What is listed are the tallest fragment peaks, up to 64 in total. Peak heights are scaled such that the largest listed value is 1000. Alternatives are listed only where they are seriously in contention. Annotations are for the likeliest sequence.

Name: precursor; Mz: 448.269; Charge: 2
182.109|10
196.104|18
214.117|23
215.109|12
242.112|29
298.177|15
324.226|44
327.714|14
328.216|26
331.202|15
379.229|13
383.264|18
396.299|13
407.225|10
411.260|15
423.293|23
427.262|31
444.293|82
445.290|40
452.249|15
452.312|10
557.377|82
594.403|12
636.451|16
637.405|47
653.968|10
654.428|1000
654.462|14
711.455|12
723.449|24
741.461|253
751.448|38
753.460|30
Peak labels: 214.117 a2, 242.112 b2, 327.714 y6²⁺, 383.264 int. VGLL, 557.377 y5, 637.405 y6-NH3, 654.428 y6, 723.449 y7-H2O, 741.461 y7
Possible peptides: {"(cam)-PSPVGLLR": 0.35}
Precursor neutral mass: 894.523 Da

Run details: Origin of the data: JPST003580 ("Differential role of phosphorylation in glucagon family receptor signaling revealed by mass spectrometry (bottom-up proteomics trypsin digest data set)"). The sample material stems from Homo sapiens. Experimental condition: strain: FreeStyle 293-F; material: cells; treatment: biotinylated GCGR agonist; dose: 1 µM; time: 10 min. The peptides result from digestion with trypsin.